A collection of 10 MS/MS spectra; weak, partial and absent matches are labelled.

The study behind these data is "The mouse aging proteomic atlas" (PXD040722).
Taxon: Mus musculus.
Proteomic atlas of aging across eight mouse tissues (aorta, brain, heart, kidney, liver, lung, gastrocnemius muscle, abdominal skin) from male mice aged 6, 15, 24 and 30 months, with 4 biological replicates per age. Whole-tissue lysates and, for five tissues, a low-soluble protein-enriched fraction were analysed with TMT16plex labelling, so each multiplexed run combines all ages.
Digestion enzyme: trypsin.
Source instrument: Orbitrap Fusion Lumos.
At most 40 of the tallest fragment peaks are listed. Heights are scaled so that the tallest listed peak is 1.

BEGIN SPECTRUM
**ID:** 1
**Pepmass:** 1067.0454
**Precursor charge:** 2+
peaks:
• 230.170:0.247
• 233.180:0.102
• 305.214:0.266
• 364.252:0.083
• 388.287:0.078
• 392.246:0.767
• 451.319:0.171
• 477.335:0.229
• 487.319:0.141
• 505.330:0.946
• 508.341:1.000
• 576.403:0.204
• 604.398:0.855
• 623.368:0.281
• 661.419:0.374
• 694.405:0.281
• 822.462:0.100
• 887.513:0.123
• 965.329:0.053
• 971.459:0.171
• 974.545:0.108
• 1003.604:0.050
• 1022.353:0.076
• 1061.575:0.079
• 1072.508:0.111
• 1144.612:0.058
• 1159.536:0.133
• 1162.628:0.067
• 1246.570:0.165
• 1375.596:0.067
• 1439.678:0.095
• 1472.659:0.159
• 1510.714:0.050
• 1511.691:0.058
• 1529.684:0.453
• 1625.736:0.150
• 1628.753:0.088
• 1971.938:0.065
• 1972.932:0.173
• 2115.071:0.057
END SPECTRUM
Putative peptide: [+304.2071]-SLVGPESSTC[+45.9877]QADGK[+304.2071]
Probability: 90%
Measured neutral mass: 2132.076 Da
Ions assigned: 451.319 y1; 508.341 y2; 623.368 y3; 694.405 y4; 822.462 y5; 971.459 y6; 1072.508 y7; 1159.536 y8; 1246.570 y9; 1472.659 y11; 1529.684 y12; 1628.753 y13; 392.246 b1; 505.330 b2; 604.398 b3; 661.419 b4; 887.513 b6; 974.545 b7; 1061.575 b8; 1162.628 b9; 1439.678 b11; 1510.714 b12; 1625.736 b13; 487.319 b2-H2O; 1144.612 b9-H2O; 364.252 a1; 477.335 a2; 576.403 a3; 305.214 intact tag

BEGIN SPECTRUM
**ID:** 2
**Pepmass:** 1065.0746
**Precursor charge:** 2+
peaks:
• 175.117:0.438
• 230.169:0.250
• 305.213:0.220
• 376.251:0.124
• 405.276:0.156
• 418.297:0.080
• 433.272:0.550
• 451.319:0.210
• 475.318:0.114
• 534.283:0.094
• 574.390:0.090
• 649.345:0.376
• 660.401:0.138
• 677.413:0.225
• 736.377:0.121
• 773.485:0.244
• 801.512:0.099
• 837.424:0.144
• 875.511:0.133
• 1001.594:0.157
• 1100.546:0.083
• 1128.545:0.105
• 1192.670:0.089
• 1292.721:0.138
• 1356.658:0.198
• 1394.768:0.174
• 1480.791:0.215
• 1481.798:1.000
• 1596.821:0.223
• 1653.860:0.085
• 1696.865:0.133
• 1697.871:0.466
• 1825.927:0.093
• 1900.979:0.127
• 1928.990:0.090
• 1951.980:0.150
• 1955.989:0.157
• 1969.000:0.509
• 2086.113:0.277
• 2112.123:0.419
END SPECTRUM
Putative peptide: [+304.2071]-QTDSTTW[+3.9949]VELATTVIR
Probability: 90%
Precursor error: +0.5 ppm
Measured neutral mass: 2128.135 Da
Ions assigned: 175.117 y1; 660.401 y6; 773.485 y7; 1001.594 y9; 1292.721 y11; 1480.791 y13; 1696.865 y15; 433.272 b1; 649.345 b3; 736.377 b4; 837.424 b5; 1128.545 b7; 1356.658 b9; 405.276 a1; 1100.546 a7; 305.213 intact tag

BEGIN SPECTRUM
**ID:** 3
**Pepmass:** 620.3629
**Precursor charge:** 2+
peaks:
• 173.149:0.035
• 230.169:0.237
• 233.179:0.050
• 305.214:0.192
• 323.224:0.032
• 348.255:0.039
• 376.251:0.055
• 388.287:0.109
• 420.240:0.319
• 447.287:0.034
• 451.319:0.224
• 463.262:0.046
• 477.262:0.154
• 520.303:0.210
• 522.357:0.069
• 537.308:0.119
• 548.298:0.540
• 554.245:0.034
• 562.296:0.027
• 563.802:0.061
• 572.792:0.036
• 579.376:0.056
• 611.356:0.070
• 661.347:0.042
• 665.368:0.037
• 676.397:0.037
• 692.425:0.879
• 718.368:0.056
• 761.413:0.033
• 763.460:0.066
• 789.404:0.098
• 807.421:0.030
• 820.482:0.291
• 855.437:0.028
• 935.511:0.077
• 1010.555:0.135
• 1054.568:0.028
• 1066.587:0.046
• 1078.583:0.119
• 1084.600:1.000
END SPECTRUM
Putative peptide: [+304.2071]-DGAP[+15.9949]GAK[+304.2071]
Probability: 90%
Precursor error: -0.3 ppm
Measured neutral mass: 1238.711 Da
Ions assigned: 451.319 y1; 522.357 y2; 579.376 y3; 692.425 y4; 763.460 y5; 820.482 y6; 420.240 b1; 477.262 b2; 548.298 b3; 661.347 b4; 718.368 b5; 789.404 b6; 520.303 a3; 761.413 a6; 611.356 prec-H2O^2; 305.214 intact tag

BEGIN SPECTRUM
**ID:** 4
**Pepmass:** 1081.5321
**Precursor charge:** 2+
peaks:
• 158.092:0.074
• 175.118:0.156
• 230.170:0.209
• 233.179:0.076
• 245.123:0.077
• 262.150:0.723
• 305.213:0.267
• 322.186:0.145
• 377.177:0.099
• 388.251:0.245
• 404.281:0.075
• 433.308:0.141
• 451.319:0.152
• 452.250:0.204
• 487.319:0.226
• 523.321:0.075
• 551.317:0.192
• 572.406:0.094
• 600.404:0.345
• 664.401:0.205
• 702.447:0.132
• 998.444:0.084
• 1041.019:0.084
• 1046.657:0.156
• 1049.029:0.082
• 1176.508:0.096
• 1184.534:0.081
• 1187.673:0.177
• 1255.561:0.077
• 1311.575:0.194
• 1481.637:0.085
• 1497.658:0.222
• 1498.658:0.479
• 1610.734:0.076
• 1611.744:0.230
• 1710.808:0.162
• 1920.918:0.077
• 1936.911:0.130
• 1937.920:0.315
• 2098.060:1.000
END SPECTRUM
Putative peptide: [+304.2071]-M[+15.9949]VIWGANAYVTEEDSR with an M+1 precursor
Probability: 99%
Measured neutral mass: 2161.050 Da (M+1 peak)
Ions assigned: 175.118 y1; 262.150 y2; 377.177 y3; 998.444 y8; 1311.575 y12; 1497.658 y13; 1610.734 y14; 452.250 b1; 551.317 b2; 664.401 b3; 158.092 y1-NH3; 245.123 y2-NH3; 487.319 b2-CH4SO; 600.404 b3-CH4SO; 523.321 a2; 1049.029 prec-CH4SO^2; 305.213 intact tag; 1498.658 y13 13C; 1611.744 y14 13C

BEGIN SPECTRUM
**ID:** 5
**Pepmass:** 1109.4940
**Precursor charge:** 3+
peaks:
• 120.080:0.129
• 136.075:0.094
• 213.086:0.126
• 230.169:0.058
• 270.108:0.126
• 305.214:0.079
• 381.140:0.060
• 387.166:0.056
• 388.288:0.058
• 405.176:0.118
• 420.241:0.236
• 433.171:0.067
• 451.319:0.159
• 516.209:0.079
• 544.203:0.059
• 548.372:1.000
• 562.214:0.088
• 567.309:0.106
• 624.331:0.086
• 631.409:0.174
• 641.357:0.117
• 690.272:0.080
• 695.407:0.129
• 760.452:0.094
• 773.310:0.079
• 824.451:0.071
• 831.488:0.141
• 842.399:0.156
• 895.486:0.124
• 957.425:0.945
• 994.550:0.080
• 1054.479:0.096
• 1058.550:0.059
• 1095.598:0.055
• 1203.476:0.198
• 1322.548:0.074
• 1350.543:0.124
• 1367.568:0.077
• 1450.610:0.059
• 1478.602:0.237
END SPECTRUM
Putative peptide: [+304.2071]-DFGW[+31.9898]DPC[+45.9877]FQPDGYEQTYAEM[+15.9949]PK[+304.2071]
Probability: 40%
Measured neutral mass: 3325.460 Da
Ions assigned: 451.319 y1; 548.372 y2; 695.407 y3; 824.451 y4; 895.486 y5; 1058.550 y6; 420.241 b1; 567.309 b2; 624.331 b3; 842.399 b4; 957.425 b5; 1054.479 b6; 1203.476 b7; 1350.543 b8; 1478.602 b9; 631.409 y3-CH4SO; 760.452 y4-CH4SO; 831.488 y5-CH4SO; 994.550 y6-CH4SO; 1095.598 y7-CH4SO; 1322.548 a8; 1450.610 a9; 213.086 internal DP; 270.108 internal PDG; 433.171 internal PDGY; 562.214 internal PDGYE; 690.272 internal PDGYEQ; 120.080 imm(F); 136.075 imm(Y); 305.214 intact tag

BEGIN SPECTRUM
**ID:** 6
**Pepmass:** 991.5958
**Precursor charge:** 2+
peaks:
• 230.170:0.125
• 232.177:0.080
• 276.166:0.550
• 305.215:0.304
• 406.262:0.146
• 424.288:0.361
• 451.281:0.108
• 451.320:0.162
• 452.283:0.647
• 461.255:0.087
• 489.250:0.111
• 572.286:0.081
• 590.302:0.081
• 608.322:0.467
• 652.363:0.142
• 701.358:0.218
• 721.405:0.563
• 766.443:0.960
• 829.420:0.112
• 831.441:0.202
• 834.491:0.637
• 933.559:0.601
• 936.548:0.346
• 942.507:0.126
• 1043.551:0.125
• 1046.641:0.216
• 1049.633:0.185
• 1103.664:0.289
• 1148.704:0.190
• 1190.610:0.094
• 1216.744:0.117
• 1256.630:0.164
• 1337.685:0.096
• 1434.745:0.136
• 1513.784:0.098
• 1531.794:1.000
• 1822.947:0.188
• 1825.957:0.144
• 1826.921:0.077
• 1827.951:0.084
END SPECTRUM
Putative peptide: [+304.2071]-TSDLIVLGLPW[+31.9898]K[+304.2071]
Probability: 90%
Precursor error: +1.3 ppm
Measured neutral mass: 1981.177 Da
Ions assigned: 451.320 y1; 766.443 y3; 936.548 y5; 1049.633 y6; 1148.704 y7; 406.262 b1; 608.322 b3; 721.405 b4; 834.491 b5; 933.559 b6; 1046.641 b7; 1103.664 b8; 1216.744 b9; 652.363 y2-NH3; 305.215 intact tag

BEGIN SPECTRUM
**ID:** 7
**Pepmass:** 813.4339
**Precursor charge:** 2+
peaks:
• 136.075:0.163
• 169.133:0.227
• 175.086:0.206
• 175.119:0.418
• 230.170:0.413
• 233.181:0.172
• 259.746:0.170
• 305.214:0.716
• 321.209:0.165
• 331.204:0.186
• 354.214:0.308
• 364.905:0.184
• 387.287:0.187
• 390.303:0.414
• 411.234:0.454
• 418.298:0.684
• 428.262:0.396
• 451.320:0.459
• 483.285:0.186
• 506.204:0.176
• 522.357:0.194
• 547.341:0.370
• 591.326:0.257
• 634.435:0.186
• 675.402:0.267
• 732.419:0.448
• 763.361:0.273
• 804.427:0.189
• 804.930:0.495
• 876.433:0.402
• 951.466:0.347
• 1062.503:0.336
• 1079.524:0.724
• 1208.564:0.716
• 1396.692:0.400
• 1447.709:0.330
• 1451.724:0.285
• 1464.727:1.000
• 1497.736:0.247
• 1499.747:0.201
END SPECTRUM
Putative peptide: [+304.2071]-IEQGW[+15.9949]TYGPVR
Probability: 75%
Measured neutral mass: 1624.853 Da
Ions assigned: 175.119 y1; 428.262 y4; 591.326 y5; 951.466 y8; 1079.524 y9; 1208.564 y10; 418.298 b1; 547.341 b2; 675.402 b3; 732.419 b4; 354.214 y3-NH3; 411.234 y4-NH3; 876.433 y7-H2O; 1062.503 y9-NH3; 390.303 a1; 804.427 prec-H2O^2; 136.075 imm(Y); 305.214 intact tag

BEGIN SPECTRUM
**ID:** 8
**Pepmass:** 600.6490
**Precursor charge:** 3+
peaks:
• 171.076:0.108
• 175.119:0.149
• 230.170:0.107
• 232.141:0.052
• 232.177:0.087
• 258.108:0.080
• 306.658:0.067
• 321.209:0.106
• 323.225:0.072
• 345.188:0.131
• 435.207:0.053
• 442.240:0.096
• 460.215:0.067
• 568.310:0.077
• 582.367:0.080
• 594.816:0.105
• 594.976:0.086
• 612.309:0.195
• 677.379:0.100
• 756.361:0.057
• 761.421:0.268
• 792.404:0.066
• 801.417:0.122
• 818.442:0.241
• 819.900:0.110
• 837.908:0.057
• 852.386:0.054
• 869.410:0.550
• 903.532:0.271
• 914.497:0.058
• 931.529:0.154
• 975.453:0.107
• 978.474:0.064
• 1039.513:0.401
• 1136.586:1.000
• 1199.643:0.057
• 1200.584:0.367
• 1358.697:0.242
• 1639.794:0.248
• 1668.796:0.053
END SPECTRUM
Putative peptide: [+304.2071]-RGQDGIP[+15.9949]GSP[+15.9949]GPP[+15.9949]GR
Probability: 75%
Measured neutral mass: 1798.925 Da
Ions assigned: 175.119 y1; 232.141 y2; 345.188 y3; 442.240 y4; 612.309 y6; 306.658 y6^2; 756.361 y8; 869.410 y9; 435.207 y9^2; 1039.513 y11; 761.421 b4; 818.442 b5; 931.529 b6; 594.816 b9^2; 1358.697 b11; 852.386 y9-NH3; 801.417 b5-NH3; 914.497 b6-NH3; 903.532 a6; 594.976 prec-NH3^3; 171.076 internal P[+15.9949]G; 258.108 internal P[+15.9949]GS

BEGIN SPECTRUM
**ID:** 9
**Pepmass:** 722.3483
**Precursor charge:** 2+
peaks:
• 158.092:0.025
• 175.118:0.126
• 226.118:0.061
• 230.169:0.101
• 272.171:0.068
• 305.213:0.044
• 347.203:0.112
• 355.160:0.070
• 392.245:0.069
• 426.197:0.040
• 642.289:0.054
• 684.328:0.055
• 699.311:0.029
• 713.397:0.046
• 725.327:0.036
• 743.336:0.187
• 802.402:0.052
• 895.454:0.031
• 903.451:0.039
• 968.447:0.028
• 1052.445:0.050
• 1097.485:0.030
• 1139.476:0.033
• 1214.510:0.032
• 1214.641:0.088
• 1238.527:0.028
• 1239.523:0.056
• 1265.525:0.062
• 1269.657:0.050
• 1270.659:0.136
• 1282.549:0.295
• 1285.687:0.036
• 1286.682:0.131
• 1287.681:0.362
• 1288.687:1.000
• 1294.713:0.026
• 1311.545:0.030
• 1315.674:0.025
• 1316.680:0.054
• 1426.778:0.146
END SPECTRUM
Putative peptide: [+304.2071]-SC[+45.9877]TTPQEATR
Probability: 90%
Measured neutral mass: 1442.682 Da
Ions assigned: 175.118 y1; 347.203 y3; 802.402 y7; 903.451 y8; 1052.445 y9; 392.245 b1; 642.289 b3; 743.336 b4; 968.447 b6; 1097.485 b7; 158.092 y1-NH3; 684.328 y6-NH3; 725.327 b4-H2O; 355.160 internal PQE; 426.197 internal PQEA; 305.213 intact tag

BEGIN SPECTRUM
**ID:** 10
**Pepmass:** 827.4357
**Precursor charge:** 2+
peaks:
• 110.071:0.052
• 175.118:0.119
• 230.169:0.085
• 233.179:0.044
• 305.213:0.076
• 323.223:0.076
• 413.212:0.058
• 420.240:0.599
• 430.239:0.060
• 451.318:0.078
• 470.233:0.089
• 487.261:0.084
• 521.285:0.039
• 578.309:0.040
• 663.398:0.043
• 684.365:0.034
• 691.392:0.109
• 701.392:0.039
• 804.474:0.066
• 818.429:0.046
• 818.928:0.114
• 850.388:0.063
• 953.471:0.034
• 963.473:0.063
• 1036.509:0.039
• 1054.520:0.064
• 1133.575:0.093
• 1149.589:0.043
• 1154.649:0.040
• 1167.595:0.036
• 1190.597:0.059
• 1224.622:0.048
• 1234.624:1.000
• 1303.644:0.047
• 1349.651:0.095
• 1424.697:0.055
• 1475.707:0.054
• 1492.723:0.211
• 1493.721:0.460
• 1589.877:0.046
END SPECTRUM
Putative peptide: [+304.2071]-N[+0.9840]TGIIC[+45.9877]TIGPASR
Probability: 90%
Measured neutral mass: 1652.857 Da
Ions assigned: 175.118 y1; 430.239 y4; 487.261 y5; 701.392 y7; 850.388 y8; 963.473 y9; 1133.575 y11; 1234.624 y12; 420.240 b1; 521.285 b2; 578.309 b3; 691.392 b4; 804.474 b5; 953.471 b6; 1054.520 b7; 1167.595 b8; 1224.622 b9; 413.212 y4-NH3; 470.233 y5-NH3; 684.365 y7-NH3; 1036.509 b7-H2O; 1149.589 b8-H2O; 663.398 a4; 818.429 prec-H2O^2; 305.213 intact tag